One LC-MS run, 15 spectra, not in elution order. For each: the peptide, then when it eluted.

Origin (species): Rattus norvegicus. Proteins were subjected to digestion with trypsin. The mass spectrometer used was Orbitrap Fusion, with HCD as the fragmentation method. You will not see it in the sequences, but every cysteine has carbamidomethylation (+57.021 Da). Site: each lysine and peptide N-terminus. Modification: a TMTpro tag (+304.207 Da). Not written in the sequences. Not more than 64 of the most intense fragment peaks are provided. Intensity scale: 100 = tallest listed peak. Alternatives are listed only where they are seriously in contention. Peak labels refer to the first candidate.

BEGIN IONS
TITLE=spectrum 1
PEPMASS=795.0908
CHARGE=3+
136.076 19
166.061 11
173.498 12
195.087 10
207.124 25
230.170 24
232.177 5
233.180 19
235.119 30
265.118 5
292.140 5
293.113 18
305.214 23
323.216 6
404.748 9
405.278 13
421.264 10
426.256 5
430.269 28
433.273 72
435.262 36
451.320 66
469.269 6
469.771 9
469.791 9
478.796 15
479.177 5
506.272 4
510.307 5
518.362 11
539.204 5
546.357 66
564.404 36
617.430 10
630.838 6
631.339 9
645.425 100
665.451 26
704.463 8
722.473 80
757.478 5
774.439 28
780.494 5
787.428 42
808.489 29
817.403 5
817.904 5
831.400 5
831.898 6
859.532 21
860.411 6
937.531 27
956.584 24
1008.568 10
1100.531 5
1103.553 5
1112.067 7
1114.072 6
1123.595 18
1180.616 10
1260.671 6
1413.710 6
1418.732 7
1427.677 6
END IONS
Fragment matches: y1 +K = 451.320, y2 +L = 564.404, y3 +T = 665.451, y4 +G = 722.473, y5 +H = 859.532, y5(2+) = 430.269, y6 +P = 956.584, y6(2+) = 478.796, y9 +GCS = 1260.671, y9(2+) = 630.838, b1 +Q = 433.273, b2 +L = 546.357, b3 +V = 645.425, b4 +Y = 808.489, b5 +E = 937.531, b6 +A = 1008.568, b7 +D = 1123.595, b8 +G = 1180.616, b10 +CS = 1427.677, b12(2+) +PH = 831.400, y4-H2O = 704.463, y5-H2O(2+) = 421.264, y6-H2O(2+) = 469.791, a1 = 405.278, a2 = 518.362, a3 = 617.430, a4 = 780.494, internal HG = 195.087, internal PH-CO = 207.124, internal PH = 235.119, internal YE-CO = 265.118, internal PHG = 292.140, internal YE = 293.113, internal YEAD = 479.177, internal PHGTL = 506.272, Y immonium = 136.076, whole tag = 305.214, y9(2+) isotope = 631.339, b12(2+) isotope = 831.898
Potential peptides:
- QLVYEADGCSPHGTLK - 99%
Elution time: 48.6 minutes

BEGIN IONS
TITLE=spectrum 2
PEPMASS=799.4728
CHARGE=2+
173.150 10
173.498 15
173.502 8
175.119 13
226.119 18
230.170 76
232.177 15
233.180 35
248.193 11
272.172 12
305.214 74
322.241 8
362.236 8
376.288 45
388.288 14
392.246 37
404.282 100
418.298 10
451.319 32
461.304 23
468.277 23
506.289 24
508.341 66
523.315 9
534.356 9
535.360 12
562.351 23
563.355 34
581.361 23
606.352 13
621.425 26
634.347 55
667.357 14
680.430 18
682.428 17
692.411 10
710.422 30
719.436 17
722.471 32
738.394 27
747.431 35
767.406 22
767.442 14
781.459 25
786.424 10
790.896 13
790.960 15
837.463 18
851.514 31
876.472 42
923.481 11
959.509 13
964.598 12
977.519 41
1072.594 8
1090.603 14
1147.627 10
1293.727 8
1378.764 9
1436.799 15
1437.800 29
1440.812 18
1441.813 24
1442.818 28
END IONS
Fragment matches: y1 +K = 451.319, y2 +G = 508.341, y3 +L = 621.425, y4 +T = 722.471, y5 +E = 851.514, y6 +I = 964.598, b1 +S = 392.246, b2 +N = 506.289, b3 +Q = 634.347, b4 +I = 747.431, b5 +E = 876.472, b6 +T = 977.519, b7 +L = 1090.603, b8 +G = 1147.627, b6-H2O = 959.509, b7-H2O = 1072.594, a3 = 606.352, a4 = 719.436, precursor-NH3(2+) = 790.960, whole tag = 305.214
Potential peptides:
- SNQIETLGK - 99%
Elution time: 41.9 minutes

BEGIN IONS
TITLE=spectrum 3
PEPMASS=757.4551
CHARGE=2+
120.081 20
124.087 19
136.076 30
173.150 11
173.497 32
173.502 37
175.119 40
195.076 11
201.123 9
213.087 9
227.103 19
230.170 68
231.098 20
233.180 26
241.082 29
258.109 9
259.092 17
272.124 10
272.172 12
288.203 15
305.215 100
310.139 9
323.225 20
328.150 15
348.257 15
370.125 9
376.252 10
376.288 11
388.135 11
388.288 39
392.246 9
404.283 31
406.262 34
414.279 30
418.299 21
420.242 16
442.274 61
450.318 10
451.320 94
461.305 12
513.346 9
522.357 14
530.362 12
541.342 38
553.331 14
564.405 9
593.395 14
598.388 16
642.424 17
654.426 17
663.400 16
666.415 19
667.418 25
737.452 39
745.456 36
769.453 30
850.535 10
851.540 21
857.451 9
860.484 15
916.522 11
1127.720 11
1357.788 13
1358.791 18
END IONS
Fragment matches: y1 +K = 451.320, y2 +F = 598.388, y3 +F = 745.456, y4 +D = 860.484, b1 +H = 442.274, b2 +V = 541.342, b3 +I = 654.426, b4 +D = 769.453, b5 +F = 916.522, a1 = 414.279, a2 = 513.346, F immonium = 120.081, whole tag = 305.215
Potential peptides:
- HVIDFFK - 99%
Elution time: 71.8 minutes

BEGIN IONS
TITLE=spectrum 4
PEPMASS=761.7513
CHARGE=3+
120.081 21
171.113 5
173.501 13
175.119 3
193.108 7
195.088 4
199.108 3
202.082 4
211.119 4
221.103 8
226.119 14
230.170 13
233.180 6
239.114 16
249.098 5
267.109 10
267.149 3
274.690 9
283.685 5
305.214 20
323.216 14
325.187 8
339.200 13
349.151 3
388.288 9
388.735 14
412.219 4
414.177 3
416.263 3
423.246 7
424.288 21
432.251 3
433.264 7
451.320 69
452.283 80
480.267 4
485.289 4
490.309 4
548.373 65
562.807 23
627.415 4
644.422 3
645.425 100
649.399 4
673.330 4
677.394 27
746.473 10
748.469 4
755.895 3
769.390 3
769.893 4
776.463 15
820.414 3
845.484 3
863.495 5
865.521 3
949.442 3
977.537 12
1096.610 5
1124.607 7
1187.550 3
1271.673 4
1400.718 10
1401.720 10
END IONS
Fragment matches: y1 +K = 451.320, y2 +P = 548.373, y2(2+) = 274.690, y3 +P = 645.425, y3(2+) = 323.216, y4 +T = 746.473, b1 +F = 452.283, b3 +PQ = 677.394, b4 +V = 776.463, b5 +S = 863.495, b6 +N = 977.537, b7 +F = 1124.607, b8 +F = 1271.673, b9 +E = 1400.718, b10(2+) +H = 769.390, y3-H2O = 627.415, y5-H2O = 865.521, y5-H2O(2+) = 433.264, b5-H2O = 845.484, a1 = 424.288, a3 = 649.399, a4 = 748.469, a7 = 1096.610, internal TP-CO = 171.113, internal TP = 199.108, internal SN = 202.082, internal HT-CO = 211.119, internal HT-H2O = 221.103, internal PQ = 226.119, internal HT = 239.114, internal EH-H2O = 249.098, internal EH = 267.109, internal PQV = 325.187, internal SNF = 349.151, internal PQVS = 412.219, internal FEH = 414.177, internal PQVSNF = 673.330, F immonium = 120.081, whole tag = 305.214, b10(2+) isotope = 769.893, b9 isotope = 1401.720
Potential peptides:
- FPQVSNFFEHTPPK - 99%
Elution time: 90.3 minutes

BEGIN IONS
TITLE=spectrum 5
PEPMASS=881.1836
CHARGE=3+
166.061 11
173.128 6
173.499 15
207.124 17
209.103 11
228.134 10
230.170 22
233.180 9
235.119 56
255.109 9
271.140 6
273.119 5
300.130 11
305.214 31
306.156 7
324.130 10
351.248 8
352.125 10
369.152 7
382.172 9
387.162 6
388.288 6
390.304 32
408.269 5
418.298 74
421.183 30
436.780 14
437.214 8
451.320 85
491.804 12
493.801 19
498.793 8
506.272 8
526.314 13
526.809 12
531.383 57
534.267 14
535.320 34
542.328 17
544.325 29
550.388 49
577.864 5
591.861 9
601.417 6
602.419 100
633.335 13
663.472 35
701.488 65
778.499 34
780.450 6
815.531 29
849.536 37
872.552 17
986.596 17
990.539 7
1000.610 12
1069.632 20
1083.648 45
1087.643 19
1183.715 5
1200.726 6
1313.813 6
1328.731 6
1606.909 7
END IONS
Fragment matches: y1 +K = 451.320, y2 +V = 550.388, y3 +I = 663.472, y4 +D = 778.499, y5 +A = 849.536, y6 +H = 986.596, y6(2+) = 493.801, y7 +P = 1083.648, y7(2+) = 542.328, y9 +NM = 1328.731, b1 +I = 418.298, b2 +L = 531.383, b3 +A = 602.419, b4 +V = 701.488, b5 +N = 815.531, b6 +G = 872.552, b7 +Q = 1000.610, b8 +S = 1087.643, b9 +I = 1200.726, b10 +I = 1313.813, b8-H2O = 1069.632, a1 = 390.304, internal PH-CO = 207.124, internal HA = 209.103, internal IN = 228.134, internal PH = 235.119, internal GQS-H2O = 255.109, internal VNG = 271.140, internal GQS = 273.119, internal NGQ = 300.130, internal PHA = 306.156, internal HAD = 324.130, internal NGQS = 387.162, internal PHAD = 421.183, internal HADI = 437.214, internal PHADI = 534.267, internal PHADIV = 633.335, whole tag = 305.214
Potential peptides:
- ILAVNGQSIINMPHADIVK - 99%
Elution time: 91.7 minutes

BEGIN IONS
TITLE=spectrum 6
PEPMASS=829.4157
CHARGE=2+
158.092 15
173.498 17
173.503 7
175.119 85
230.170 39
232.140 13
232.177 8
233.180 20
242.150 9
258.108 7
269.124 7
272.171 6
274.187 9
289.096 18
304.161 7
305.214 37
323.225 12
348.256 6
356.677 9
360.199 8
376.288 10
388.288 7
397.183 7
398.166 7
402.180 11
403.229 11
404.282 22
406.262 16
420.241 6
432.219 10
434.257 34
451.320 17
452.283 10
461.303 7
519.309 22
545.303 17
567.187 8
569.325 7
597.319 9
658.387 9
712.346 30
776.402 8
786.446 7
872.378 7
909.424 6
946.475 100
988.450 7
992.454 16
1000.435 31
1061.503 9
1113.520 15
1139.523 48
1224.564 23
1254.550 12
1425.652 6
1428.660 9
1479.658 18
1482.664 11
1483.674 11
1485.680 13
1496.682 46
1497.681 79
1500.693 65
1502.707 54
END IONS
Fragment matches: y1 +R = 175.119, y2 +E = 304.161, y3 +Q = 432.219, y4 +L = 545.303, y5 +I = 658.387, y6 +Q = 786.446, y7 +C = 946.475, y8 +D = 1061.503, y9 +Y = 1224.564, b1 +E = 434.257, b2 +Y = 597.319, b3 +D = 712.346, b4 +C = 872.378, b5 +Q = 1000.435, b6 +I = 1113.520, y1-NH3 = 158.092, a1 = 406.262, a2 = 569.325, internal CQI = 402.180, internal YDCQ = 567.187, whole tag = 305.214
Potential peptides:
- EYDCQILQER - 99%
Elution time: 42.6 minutes

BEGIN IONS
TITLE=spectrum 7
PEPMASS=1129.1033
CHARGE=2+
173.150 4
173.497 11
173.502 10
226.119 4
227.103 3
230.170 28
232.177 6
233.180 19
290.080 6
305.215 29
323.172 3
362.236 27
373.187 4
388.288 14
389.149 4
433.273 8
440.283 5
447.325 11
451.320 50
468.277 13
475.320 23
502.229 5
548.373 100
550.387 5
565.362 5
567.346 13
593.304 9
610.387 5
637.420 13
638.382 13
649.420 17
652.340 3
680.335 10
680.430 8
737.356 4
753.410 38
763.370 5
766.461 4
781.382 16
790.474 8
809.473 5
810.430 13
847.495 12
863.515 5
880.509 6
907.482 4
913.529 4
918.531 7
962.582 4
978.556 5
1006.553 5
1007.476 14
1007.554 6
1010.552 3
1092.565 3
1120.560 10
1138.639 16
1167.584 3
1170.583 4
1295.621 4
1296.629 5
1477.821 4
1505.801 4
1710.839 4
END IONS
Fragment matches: y1 +K = 451.320, y2 +N = 565.362, y5 +PGA = 790.474, y6 +G = 847.495, y7 +A = 918.531, b1 +Y = 468.277, b2 +V = 567.346, b3 +L = 680.430, b4 +E = 809.473, b5 +A = 880.509, a1 = 440.283, whole tag = 305.215
Potential peptides:
- YVLEAECAVAGPGANK - 90%
Elution time: 72.4 minutes

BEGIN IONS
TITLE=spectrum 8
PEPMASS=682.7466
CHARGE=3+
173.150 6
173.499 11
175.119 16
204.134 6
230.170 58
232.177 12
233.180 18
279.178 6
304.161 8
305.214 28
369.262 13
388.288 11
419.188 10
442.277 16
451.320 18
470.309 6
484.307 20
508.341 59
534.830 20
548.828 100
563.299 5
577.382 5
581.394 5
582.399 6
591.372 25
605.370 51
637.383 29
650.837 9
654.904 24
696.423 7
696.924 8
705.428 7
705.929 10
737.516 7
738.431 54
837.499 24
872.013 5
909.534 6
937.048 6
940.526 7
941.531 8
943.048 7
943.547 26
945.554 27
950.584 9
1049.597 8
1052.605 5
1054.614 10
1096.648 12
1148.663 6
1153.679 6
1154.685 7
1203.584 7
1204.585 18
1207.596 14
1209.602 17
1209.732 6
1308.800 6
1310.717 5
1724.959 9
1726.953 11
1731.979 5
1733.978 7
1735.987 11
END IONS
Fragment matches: y1 +K = 451.320, y2 +G = 508.341, y3 +E = 637.383, y4 +T = 738.431, y5 +V = 837.499, y6 +I = 950.584, b1 +K = 737.516, b1(2+) = 369.262, b3(2+) +TE = 484.307, b4 +E = 1096.648, b4(2+) = 548.828, b5 +I = 1209.732, b5(2+) = 605.370, b6 +V = 1308.800, b6(2+) = 654.904, b7(2+) +T = 705.428, b7-H2O(2+) = 696.423, whole tag = 305.214, b7-H2O(2+) isotope = 696.924, b7(2+) isotope = 705.929
Potential peptides:
- KTEEIVTEGK - 99%
Elution time: 39.7 minutes

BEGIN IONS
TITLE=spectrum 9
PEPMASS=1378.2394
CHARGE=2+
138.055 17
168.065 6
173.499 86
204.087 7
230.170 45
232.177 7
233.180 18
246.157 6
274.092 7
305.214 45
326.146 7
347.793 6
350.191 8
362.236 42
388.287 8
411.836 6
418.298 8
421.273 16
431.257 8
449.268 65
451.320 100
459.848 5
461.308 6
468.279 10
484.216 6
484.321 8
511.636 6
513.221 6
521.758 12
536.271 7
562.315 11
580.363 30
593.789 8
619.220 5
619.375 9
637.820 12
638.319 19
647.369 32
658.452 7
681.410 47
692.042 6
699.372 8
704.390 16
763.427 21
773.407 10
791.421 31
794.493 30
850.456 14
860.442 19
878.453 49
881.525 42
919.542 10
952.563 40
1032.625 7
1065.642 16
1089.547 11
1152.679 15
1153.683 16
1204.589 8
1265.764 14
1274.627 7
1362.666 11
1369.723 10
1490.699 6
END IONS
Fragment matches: y1 +K = 451.320, y2 +E = 580.363, y3 +T = 681.410, y4 +L = 794.493, y5 +S = 881.525, y6 +A = 952.563, y7 +L = 1065.642, y8 +S = 1152.679, y9 +L = 1265.764, b1 +G = 362.236, b2 +S = 449.268, b4 +PT = 647.369, b5 +G = 704.390, b6 +S = 791.421, b7 +S = 878.453, b9 +PN = 1089.547, b11 +NA = 1274.627, b13 +SE = 1490.699, b2-H2O = 431.257, b6-H2O = 773.407, b7-H2O = 860.442, a2 = 421.273, a4 = 619.375, a6 = 763.427, a7 = 850.456, precursor-NH3(2+) = 1369.723, internal PNN = 326.146, internal PNNAS = 484.216, whole tag = 305.214, y8 isotope = 1153.683
Potential peptides:
- GSPTGSSPNNASELSLASLTEK - 99%
Elution time: 79.3 minutes

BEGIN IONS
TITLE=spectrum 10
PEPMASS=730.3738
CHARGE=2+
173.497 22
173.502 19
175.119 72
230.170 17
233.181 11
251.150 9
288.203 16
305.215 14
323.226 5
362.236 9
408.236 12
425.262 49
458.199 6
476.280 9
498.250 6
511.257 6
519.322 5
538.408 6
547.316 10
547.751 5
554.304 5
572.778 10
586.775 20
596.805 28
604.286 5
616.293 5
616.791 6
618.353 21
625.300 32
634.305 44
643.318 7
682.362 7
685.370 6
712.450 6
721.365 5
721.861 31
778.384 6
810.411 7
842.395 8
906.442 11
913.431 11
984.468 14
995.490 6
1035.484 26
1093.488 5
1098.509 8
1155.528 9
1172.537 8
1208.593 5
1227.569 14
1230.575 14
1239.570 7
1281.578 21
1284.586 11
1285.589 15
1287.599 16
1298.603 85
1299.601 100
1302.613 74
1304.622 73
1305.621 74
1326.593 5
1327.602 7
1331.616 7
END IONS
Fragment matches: y1 +R = 175.119, y2 +L = 288.203, y3 +H = 425.262, y4 +E = 554.304, y5 +Q = 682.362, y6 +C = 842.395, y7 +A = 913.431, y8 +A = 984.468, y9 +N = 1098.509, b1 +G = 362.236, b2 +N = 476.280, b3 +A = 547.316, b4 +A = 618.353, b5 +C = 778.384, b6 +Q = 906.442, b7 +E = 1035.484, b8 +H = 1172.537, b8(2+) = 586.775, b9(2+) +L = 643.318, y3-NH3 = 408.236, a3 = 519.322, precursor-H2O(2+) = 721.365, precursor-NH3(2+) = 721.861, whole tag = 305.215
Potential peptides:
- GNAACQEHLR - 99%
Elution time: 12.9 minutes

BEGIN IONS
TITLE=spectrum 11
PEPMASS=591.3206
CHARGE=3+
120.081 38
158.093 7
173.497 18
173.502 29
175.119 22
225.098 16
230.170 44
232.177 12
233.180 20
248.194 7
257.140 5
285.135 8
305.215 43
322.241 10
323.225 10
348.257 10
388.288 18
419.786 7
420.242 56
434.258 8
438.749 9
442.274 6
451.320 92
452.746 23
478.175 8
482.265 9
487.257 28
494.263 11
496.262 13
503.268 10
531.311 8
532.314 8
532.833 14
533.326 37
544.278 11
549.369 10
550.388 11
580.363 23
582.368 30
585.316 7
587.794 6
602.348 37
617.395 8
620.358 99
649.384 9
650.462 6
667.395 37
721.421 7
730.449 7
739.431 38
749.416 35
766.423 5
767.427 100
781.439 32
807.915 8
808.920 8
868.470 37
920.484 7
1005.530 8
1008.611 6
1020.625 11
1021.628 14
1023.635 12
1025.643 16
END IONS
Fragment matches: y1 +K = 451.320, y2 +E = 580.363, y3 +S = 667.395, y4 +N = 781.439, y5 +S = 868.470, y6 +H = 1005.530, y6(2+) = 503.268, b1 +D = 420.242, b2 +L = 533.326, b3 +S = 620.358, b4 +F = 767.427, b5(2+) +H = 452.746, b6(2+) +S = 496.262, y3-H2O = 649.384, y6-H2O(2+) = 494.263, b3-H2O = 602.348, b4-H2O = 749.416, b6-H2O(2+) = 487.257, b7-H2O(2+) = 544.278, b8-H2O(2+) = 587.794, a4 = 739.431, precursor-H2O(3+) = 585.316, internal HS = 225.098, internal FH-CO = 257.140, internal FH = 285.135, F immonium = 120.081, whole tag = 305.215
Potential peptides:
- DLSFHSNSEK - 99%
Elution time: 32.2 minutes

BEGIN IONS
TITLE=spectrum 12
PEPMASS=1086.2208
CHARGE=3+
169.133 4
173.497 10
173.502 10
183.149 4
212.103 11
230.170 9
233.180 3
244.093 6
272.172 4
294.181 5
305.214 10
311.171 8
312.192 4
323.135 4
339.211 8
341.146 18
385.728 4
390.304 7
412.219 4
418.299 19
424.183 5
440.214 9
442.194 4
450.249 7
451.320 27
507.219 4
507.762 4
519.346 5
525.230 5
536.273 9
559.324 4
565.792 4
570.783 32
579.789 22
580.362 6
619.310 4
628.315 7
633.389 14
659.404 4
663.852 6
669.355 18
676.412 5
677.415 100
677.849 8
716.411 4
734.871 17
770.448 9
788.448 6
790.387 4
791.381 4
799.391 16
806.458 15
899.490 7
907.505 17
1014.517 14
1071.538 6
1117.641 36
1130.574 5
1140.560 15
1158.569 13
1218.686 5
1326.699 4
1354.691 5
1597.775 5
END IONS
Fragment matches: y1 +K = 451.320, y2 +E = 580.362, y3 +P = 677.415, y3(2+) = 339.211, y4 +E = 806.458, y5 +T = 907.505, y7 +PL = 1117.641, y7(2+) = 559.324, y8 +T = 1218.686, b1 +I = 418.299, b2 +T = 519.346, b3 +N = 633.389, b4 +H = 770.448, b4(2+) = 385.728, b5 +E = 899.490, b5(2+) = 450.249, b6 +D = 1014.517, b6(2+) = 507.762, b7 +G = 1071.538, b7(2+) = 536.273, b8 +S = 1158.569, b8(2+) = 579.789, b9(2+) +P = 628.315, b10 +V = 1354.691, b10(2+) = 677.849, b11(2+) +N = 734.871, b12 +E = 1597.775, b12(2+) = 799.391, y3-H2O = 659.404, y4-H2O = 788.448, b8-H2O = 1140.560, b8-H2O(2+) = 570.783, b9-H2O(2+) = 619.310, b12-H2O(2+) = 790.387, a1 = 390.304, a8 = 1130.574, a10 = 1326.699, internal PN = 212.103, internal NE = 244.093, internal TPL-H2O = 294.181, internal PVN = 311.171, internal TPL = 312.192, internal NEP-H2O = 323.135, internal NEP = 341.146, internal PVNE = 440.214, internal PNET = 442.194, whole tag = 305.214
Potential peptides:
- ITNHEDGSPVNEPNETTPLTEPEK - 99%
Elution time: 49.4 minutes

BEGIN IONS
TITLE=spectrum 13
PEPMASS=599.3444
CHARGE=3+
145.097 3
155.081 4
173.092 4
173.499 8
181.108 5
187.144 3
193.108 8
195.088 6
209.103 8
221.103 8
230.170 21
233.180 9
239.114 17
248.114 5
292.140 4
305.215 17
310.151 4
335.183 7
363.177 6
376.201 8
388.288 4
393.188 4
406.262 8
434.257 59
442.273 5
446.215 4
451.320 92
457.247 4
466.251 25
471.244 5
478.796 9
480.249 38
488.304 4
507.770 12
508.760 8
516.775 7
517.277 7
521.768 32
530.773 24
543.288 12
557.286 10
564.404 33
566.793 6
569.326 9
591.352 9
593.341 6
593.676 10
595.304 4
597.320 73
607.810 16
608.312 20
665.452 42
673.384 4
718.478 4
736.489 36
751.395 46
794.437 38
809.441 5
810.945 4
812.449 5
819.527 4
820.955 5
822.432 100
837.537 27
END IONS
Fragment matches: y1 +K = 451.320, y2 +I = 564.404, y3 +T = 665.452, y4 +A = 736.489, y5 +T = 837.537, b1 +E = 434.257, b2 +Y = 597.320, b4 +PG = 751.395, b5 +A = 822.432, b6(2+) +H = 480.249, b7(2+) +T = 530.773, y4-H2O = 718.478, y5-H2O = 819.527, y6-H2O(2+) = 478.796, y9-H2O(2+) = 591.352, b6-H2O(2+) = 471.244, b7-H2O(2+) = 521.768, b8-H2O(2+) = 557.286, b9-H2O(2+) = 607.810, a1 = 406.262, a2 = 569.326, a5 = 794.437, precursor-H2O(3+) = 593.341, precursor-NH3(3+) = 593.676, internal TA-CO = 145.097, internal PG = 155.081, internal TA = 173.092, internal AH-CO = 181.108, internal AH = 209.103, internal HT-H2O = 221.103, internal HT = 239.114, internal AHT-H2O = 292.140, internal AHT = 310.151, internal PGAH = 363.177, whole tag = 305.215, b9-H2O(2+) isotope = 608.312
Potential peptides:
- EYPGAHTATIK - 99%
Elution time: 30.1 minutes

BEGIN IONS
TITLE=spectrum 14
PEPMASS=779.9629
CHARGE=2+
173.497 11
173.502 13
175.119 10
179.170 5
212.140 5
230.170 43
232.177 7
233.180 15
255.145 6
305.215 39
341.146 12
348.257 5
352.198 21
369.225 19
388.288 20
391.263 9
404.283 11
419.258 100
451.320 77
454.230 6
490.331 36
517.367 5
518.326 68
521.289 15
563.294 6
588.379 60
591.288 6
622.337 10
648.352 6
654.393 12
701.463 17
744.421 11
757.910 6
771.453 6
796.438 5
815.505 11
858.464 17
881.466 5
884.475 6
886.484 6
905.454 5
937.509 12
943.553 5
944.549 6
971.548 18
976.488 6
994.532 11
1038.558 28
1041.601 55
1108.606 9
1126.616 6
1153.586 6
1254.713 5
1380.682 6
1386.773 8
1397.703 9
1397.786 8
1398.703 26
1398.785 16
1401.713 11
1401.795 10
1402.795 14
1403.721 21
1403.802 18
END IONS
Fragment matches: y1 +K = 451.320, y2 +H = 588.379, y3 +L = 701.463, y4 +N = 815.505, y5 +E = 944.549, y6 +P = 1041.601, b1 +N = 419.258, b2 +V = 518.326, b4 +PE = 744.421, b5 +N = 858.464, b6 +L = 971.548, b7 +H = 1108.606, a1 = 391.263, a2 = 490.331, a6 = 943.553, precursor-NH3(2+) = 771.453, internal PEN = 341.146, internal PENL = 454.230, internal PENLH = 591.288, whole tag = 305.215
Potential peptides:
- NVPENLHK - 99%
Elution time: 28.5 minutes

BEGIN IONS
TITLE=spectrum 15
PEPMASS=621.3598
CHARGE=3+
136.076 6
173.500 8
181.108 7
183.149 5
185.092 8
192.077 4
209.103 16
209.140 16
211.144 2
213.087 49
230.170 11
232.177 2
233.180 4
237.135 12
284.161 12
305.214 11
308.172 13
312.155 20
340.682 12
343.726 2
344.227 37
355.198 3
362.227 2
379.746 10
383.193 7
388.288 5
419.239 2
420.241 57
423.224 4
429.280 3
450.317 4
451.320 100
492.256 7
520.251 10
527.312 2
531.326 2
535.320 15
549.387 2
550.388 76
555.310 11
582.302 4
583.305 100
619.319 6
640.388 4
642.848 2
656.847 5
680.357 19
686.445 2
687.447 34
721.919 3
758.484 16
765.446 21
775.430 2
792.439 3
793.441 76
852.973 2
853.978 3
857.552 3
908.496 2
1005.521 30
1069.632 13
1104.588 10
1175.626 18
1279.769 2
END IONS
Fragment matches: y1 +K = 451.320, y2 +V = 550.388, y3 +H = 687.447, y3(2+) = 344.227, y4 +A = 758.484, y4(2+) = 379.746, y5 +V = 857.552, y5(2+) = 429.280, y7 +PD = 1069.632, y7(2+) = 535.320, y9 +PL = 1279.769, y9(2+) = 640.388, y10(2+) +Y = 721.919, b1 +D = 420.241, b2 +Y = 583.305, b3 +P = 680.357, b4 +L = 793.441, b6 +PD = 1005.521, b7 +V = 1104.588, b8 +A = 1175.626, b9(2+) +H = 656.847, b4-H2O = 775.430, a2 = 555.310, a4 = 765.446, internal AH-CO = 181.108, internal PL-CO = 183.149, internal PD-CO = 185.092, internal AH = 209.103, internal HV-CO = 209.140, internal PL = 211.144, internal PD = 213.087, internal HV = 237.135, internal VAH = 308.172, internal PDV = 312.155, internal PDVA = 383.193, internal PLPD = 423.224, internal PDVAH = 520.251, internal PDVAHV = 619.319, Y immonium = 136.076, whole tag = 305.214
Potential peptides:
- DYPLPDVAHVK - 99%
Elution time: 61.5 minutes